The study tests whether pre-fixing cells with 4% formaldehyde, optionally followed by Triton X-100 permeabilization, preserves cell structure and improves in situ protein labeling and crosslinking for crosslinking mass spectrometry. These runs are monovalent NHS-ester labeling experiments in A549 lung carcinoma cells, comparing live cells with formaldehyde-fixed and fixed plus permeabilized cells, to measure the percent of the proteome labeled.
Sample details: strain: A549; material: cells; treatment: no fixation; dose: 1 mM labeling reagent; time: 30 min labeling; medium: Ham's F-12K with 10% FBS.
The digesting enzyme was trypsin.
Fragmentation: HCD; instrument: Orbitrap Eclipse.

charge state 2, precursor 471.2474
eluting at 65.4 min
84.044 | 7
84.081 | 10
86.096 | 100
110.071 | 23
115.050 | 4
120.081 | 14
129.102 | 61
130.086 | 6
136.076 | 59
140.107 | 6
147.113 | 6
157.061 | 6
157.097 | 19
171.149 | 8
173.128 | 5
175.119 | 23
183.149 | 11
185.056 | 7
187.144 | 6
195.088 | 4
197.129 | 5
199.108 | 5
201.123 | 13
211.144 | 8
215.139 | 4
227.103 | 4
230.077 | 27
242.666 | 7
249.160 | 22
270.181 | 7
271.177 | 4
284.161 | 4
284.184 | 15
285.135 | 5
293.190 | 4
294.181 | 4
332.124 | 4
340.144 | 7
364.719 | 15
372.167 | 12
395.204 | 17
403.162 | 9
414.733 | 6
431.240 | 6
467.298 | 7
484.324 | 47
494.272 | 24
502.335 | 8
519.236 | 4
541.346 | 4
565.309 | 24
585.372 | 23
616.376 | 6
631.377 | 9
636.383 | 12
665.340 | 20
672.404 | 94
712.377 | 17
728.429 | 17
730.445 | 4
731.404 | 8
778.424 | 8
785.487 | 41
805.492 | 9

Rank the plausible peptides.
YLSFHFK
ID confidence: 98%
Could also be: n/a

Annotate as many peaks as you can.
y1 +K 147.113
y2 +F 294.181
y3 +H 431.240
y5 +SF 665.340
y6 +L 778.424
y1-H2O 129.102
y1-NH3 130.086
a2 249.160
int. SFH 372.167
int. SFHF 519.236
imm(K-NH3) 84.081
imm(L/I) 86.096
imm(H) 110.071
imm(F) 120.081
imm(Y) 136.076
Likely also present: GVISTPVIR, 2+, precursor 471.29. Ions: b2 157.097, y1 175.119, b3 270.181, y4 484.324, y5 585.372, y6 672.404, y7 785.487